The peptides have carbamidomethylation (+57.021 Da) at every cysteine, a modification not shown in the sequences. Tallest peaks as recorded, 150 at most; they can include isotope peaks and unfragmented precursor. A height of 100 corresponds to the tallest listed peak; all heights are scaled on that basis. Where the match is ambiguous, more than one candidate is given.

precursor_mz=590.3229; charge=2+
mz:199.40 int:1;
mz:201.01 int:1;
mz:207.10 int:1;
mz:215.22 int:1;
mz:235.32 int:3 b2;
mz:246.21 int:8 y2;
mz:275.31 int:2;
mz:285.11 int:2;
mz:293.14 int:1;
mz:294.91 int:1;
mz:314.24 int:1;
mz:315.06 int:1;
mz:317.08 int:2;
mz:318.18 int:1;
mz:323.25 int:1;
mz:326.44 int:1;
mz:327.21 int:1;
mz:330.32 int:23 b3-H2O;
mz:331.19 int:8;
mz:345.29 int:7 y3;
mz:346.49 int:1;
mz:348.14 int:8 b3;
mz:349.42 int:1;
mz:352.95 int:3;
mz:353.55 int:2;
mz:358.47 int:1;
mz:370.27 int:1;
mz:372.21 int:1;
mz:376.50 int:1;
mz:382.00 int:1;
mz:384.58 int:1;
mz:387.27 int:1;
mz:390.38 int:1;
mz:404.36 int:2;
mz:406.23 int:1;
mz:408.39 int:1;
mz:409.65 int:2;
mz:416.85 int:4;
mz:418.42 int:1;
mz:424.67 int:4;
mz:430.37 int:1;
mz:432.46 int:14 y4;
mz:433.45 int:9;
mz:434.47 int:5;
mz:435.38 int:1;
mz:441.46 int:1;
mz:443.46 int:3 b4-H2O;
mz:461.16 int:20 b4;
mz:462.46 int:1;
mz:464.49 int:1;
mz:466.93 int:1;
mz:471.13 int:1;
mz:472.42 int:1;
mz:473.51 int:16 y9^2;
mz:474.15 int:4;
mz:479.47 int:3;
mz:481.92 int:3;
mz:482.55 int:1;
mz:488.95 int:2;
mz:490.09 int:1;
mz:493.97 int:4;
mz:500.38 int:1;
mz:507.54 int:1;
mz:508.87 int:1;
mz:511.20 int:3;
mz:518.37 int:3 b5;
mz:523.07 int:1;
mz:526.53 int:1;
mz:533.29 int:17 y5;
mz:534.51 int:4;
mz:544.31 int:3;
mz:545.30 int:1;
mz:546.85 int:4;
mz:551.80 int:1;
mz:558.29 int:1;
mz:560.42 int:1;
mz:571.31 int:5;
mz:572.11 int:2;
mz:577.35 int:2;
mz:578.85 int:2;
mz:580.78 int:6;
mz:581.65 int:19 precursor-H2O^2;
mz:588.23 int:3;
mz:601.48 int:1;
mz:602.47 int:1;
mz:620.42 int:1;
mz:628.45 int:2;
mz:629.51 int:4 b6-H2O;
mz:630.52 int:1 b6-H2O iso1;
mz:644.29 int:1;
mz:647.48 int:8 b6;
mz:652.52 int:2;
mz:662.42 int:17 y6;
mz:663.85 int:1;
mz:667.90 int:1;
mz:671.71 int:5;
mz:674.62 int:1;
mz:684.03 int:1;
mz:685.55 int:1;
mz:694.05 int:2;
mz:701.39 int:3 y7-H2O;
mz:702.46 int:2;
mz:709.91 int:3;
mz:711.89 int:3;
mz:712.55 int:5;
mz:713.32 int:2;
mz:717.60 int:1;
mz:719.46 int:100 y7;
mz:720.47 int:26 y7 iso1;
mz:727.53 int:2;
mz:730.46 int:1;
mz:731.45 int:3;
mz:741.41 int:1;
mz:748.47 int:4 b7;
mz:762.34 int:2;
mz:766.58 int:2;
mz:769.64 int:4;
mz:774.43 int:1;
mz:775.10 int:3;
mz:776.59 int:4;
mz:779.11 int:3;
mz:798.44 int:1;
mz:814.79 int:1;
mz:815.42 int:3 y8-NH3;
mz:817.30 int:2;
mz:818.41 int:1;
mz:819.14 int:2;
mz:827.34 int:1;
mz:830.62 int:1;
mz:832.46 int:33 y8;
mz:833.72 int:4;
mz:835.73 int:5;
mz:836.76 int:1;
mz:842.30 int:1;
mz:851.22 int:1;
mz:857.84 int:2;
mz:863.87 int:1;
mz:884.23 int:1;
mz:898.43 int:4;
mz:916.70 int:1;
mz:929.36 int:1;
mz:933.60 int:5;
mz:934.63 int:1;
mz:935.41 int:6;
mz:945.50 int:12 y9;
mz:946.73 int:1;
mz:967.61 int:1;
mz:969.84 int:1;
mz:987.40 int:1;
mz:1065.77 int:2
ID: FSILGETSVAR
Posterior probability: 99%
Close rivals: none
Modified residues: none; Chemical formula: C52H86N14O17; Bonds covered: 8 of 10; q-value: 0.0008; Protein match: Glyoxal oxidase (M408DRAFT_28617, A0A0C3ATH2); Taxon: Serendipita vermifera

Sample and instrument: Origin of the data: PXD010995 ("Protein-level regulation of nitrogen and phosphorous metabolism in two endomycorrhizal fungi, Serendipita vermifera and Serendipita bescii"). Biological source: Serendipita vermifera MAFF 305830. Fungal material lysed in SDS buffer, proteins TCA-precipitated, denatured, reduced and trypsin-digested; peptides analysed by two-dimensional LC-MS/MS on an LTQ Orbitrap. Sample conditions: method: 2D LC-MS/MS, LTQ Orbitrap. The protein sample was treated with trypsin for digestion. Low-resolution MS/MS; allow 0.5 m/z on fragment masses.